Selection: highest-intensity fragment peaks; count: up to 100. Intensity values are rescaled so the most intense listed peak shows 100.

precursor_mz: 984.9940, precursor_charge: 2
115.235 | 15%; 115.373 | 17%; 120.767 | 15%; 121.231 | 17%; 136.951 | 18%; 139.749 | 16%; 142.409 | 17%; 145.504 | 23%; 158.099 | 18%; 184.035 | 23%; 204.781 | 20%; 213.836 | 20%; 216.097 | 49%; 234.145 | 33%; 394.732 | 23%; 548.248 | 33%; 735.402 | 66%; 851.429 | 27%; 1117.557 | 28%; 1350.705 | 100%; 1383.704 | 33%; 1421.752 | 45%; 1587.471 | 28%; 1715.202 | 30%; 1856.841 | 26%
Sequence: NTANFAPEKFNPYQLSK
Confidence in the match: 90%
Mods: none; Formula: C90H133N23O27; Error: -0.3 ppm; Share of listed intensity explained: 44%; Order not shown by the fragments: N1-T2, A3-F5, P7-N11, P12-L15, S16-K17
Peak assignments: 1350.705 is y(11), 735.402 is y(6), 216.097 is b(2), 1421.752 is y(12), 234.145 is y(2), 548.248 is b(5)

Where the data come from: This one is from Prevotella intermedia ATCC 25611 = DSM 20706. Sample details: strain: ATCC 25611; medium: brain-heart infusion and tryptic soy broth with hemin, vitamin K and cysteine; time: 24 h growth. Proteins were subjected to digestion with trypsin. Data were collected on Orbitrap Fusion Lumos.